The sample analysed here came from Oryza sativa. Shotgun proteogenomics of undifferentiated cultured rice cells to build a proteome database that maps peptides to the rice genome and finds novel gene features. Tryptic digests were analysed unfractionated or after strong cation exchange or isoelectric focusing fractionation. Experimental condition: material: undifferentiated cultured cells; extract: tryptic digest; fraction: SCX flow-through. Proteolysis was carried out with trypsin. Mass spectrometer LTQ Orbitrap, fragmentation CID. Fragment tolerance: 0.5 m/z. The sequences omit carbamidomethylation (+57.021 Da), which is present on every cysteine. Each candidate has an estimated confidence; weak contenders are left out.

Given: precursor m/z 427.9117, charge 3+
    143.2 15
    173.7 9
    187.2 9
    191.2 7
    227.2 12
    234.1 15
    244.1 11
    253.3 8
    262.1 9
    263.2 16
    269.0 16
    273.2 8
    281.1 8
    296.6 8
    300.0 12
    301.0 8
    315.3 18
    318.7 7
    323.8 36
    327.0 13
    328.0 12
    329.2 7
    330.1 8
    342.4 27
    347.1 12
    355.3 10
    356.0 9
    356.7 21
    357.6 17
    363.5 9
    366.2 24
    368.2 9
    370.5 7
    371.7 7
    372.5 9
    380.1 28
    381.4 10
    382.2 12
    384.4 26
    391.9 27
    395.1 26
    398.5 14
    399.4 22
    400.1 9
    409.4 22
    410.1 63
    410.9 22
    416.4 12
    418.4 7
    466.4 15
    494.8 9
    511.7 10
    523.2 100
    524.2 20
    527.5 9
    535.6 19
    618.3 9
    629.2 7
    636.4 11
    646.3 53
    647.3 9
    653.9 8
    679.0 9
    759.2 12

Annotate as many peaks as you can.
{"395.1": "y3", "466.4": "y4", "523.2": "y5", "262.1": "y5++", "636.4": "y6", "318.7": "y6++", "646.3": "b5", "323.8": "b5++", "759.2": "b6", "380.1": "b6++", "494.8": "b9++", "629.2": "b5-NH3", "524.2": "y5 13C", "647.3": "b5 13C"}

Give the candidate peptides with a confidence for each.
KLFEQLGATFK
Reliability: 95%